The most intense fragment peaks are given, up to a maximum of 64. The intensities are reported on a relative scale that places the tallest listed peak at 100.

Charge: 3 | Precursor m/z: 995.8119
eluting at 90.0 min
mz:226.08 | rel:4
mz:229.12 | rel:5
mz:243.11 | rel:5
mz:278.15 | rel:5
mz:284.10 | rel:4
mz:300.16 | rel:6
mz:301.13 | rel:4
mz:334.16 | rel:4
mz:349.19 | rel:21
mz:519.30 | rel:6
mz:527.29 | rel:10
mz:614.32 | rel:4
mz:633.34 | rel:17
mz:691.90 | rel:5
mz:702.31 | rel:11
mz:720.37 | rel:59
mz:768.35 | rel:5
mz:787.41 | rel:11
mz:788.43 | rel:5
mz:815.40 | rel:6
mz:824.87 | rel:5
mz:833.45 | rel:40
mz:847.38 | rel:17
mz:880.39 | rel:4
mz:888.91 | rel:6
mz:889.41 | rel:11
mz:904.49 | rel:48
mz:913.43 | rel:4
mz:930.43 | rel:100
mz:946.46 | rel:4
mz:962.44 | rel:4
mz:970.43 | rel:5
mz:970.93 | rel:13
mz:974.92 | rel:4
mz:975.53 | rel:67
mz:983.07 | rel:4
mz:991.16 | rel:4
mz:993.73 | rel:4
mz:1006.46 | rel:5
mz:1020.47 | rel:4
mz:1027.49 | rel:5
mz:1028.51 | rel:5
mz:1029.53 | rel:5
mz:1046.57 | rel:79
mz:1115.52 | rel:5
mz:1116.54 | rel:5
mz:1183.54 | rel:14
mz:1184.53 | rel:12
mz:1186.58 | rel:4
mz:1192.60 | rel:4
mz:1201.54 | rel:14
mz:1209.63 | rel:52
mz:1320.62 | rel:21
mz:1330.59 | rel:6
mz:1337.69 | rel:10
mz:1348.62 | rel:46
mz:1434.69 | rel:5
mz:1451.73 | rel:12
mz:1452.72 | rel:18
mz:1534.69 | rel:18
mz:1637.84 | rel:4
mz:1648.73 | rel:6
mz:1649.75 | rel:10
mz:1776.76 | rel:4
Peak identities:
- y2 +MK, 278.15
- y3 +A, 349.19
- y5 +GL, 519.30
- y6 +N, 633.34
- y7 +S, 720.37
- y8 +L, 833.45
- y9 +A, 904.49
- y10 +A, 975.53
- y11 +A, 1046.57
- y12 +Y, 1209.63
- y13 +Q, 1337.69
- y14 +N, 1451.73
- y19++, 1028.51
- b2 +DL, 229.12
- b3 +A, 300.16
- b5 +AR, 527.29
- b6 +S, 614.32
- b9 +GSG, 815.40
- b10 +D, 930.43
- b11 +P, 1027.49
- b13 +SS, 1201.54
- b14 +F, 1348.62
- b15 +W, 1534.69
- b16 +N, 1648.73
- b16++, 824.87
- b17++ +Q, 888.91
- b18++ +Y, 970.43
- y11-NH3, 1029.53
- y12-NH3, 1192.60
- y14-NH3, 1434.69
- b13-H2O, 1183.54
- b13-NH3, 1184.53
- b14-H2O, 1330.59
- b17-NH3++, 880.39
- a14, 1320.62
- internal NQ, 243.11
- internal WN, 301.13
- internal FW, 334.16
- b17++ iso1, 889.41
- y14 iso1, 1452.72
Interpretation: DLAARSGSGDPSSFWNQYAAALSNGLAMK, probability 99%
Formula: C129H197N37O43S
Monoisotopic mass: 2984.4087 Da
Share of listed intensity explained: 84%
Protein match: Sal-like protein 1 (SALL1, Q9NSC2)
Position in protein: 1220-1248

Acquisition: Species sampled: Homo sapiens. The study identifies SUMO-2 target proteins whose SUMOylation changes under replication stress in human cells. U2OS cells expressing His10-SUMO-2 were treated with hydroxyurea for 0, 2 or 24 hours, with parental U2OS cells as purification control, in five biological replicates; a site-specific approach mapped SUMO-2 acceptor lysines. Recorded for this sample: strain: U2OS; treatment: untreated; time: 0 h; extract: His10-SUMO-2 conjugate purification (denaturing). Proteins were proteolysed with trypsin. How were the ions fragmented? By HCD.